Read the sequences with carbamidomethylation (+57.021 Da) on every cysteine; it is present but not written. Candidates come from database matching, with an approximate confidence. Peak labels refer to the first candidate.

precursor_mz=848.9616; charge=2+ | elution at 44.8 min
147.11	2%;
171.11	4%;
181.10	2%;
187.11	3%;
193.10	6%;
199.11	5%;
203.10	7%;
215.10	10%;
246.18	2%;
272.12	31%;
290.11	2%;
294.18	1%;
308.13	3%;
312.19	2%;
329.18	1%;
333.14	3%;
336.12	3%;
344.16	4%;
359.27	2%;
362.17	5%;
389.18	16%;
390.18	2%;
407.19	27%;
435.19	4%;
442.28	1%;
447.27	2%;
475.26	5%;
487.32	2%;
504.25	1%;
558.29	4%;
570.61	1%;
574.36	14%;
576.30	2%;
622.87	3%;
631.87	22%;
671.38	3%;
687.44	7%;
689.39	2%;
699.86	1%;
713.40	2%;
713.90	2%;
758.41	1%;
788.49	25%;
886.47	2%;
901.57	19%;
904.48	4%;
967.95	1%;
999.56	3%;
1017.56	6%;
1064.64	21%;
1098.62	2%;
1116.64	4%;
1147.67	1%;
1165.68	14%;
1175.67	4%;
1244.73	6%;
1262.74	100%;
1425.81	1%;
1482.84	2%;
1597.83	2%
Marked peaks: 147.11 (y1); 246.18 (y2); 359.27 (y3); 487.32 (y4); 574.36 (y5); 687.44 (y6); 788.49 (y7); 901.57 (y8); 1064.64 (y9); 1165.68 (y10); 1262.74 (y11); 631.87 (y11(2+)); 1425.81 (y12); 713.40 (y12(2+)); 1597.83 (y14); 215.10 (b2); 272.12 (b3); 435.19 (b4); 442.28 (y8-18(2+)); 1147.67 (y10-18); 1244.73 (y11-18); 622.87 (y11-18(2+)); 187.11 (a2); 407.19 (a4); 171.11 (PT-28 internal); 181.10 (PT-18 internal); 199.11 (PT internal); 329.18 (ISQ internal); 336.12 (DGY internal); 344.16 (YPT-18 internal); 362.17 (YPT internal); 475.26 (PTYL internal); 576.30 (PTYLT internal); 689.39 (PTYLTI internal); 713.90 (y12(2+) iso1)
Plausible peptides:
* VDGYPTYLTISQLVK | 99%
Error: +0.2 ppm | Cleavages seen: 14 of 14 | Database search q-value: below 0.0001 | Source protein: Glycosyltransferase RgtA/B/C/D-like domain-containing protein (FEAC_29130, A0A0D8FQC8) | Location: 519-533 | Observed mass: 1695.909 Da | Specificity: one end was not made by the enzyme | Order taken from the database: none

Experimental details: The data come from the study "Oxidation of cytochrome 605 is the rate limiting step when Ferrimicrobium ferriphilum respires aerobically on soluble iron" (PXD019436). Sample organism: Ferrimicrobium acidiphilum DSM 19497. Proteins were cut into peptides with trypsin. Precursors were fragmented using HCD; instrument: Orbitrap Fusion.